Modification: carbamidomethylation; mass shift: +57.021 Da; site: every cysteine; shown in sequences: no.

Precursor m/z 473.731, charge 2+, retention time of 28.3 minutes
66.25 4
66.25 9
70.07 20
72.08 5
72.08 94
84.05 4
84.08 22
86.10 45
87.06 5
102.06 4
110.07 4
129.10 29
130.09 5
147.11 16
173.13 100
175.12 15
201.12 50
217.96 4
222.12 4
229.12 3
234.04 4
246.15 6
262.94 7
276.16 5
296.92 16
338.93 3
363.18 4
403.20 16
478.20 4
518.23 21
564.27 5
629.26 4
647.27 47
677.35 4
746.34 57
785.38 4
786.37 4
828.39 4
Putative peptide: SLVEDNNR
Estimated confidence: 90%
Calculated monoisotopic mass: 945.4516 Da
Matched intensity: 71%
Bond coverage: 5 of 7
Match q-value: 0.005
Protein match: Hsp70-Hsp90 organising protein (PBANKA_1010500, A0A509AMQ1)
Species: Plasmodium berghei
Peaks accounted for: 175.12 is y1 | 403.20 is y3 | 518.23 is y4 | 647.27 is y5 | 746.34 is y6 | 201.12 is b2 | 629.26 is y5-H2O | 173.13 is a2 | 229.12 is internal VE | 72.08 is imm(V) | 84.05 is imm(E-H2O) | 86.10 is imm(L/I) | 87.06 is imm(N) | 102.06 is imm(E)

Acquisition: Cleavage enzyme: trypsin. Data were collected on Q Exactive Plus.